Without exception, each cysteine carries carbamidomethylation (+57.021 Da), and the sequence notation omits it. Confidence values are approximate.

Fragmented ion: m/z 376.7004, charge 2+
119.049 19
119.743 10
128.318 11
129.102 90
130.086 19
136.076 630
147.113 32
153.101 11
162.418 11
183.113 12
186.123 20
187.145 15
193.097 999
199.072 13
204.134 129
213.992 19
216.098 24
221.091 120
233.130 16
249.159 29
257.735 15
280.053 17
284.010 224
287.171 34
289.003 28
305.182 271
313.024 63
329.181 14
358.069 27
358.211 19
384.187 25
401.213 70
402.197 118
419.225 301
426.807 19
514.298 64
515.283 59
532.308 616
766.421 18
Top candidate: GYINTGK
P(correct): 0.99
Modifications: none
Monoisotopic mass: 751.3865 Da
Mass error: -0.3 ppm
Organism: Homo sapiens
Precursor neutral mass: 751.386 Da
Order taken from the database: G1-Y2
Marked peaks:
129.102: y1-H2O
130.086: y1-NH3
136.076: immonium Y
147.113: y1
186.123: y2-H2O
193.097: a2
204.134: y2
216.098: NT internal
221.091: b2
287.171: y3-H2O
305.182: y3
329.181: INT internal
401.213: y4-H2O
402.197: y4-NH3
419.225: y4
514.298: y5-H2O
515.283: y5-NH3
532.308: y5

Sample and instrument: The sample derives from Homo sapiens. How were the ions fragmented? By HCD.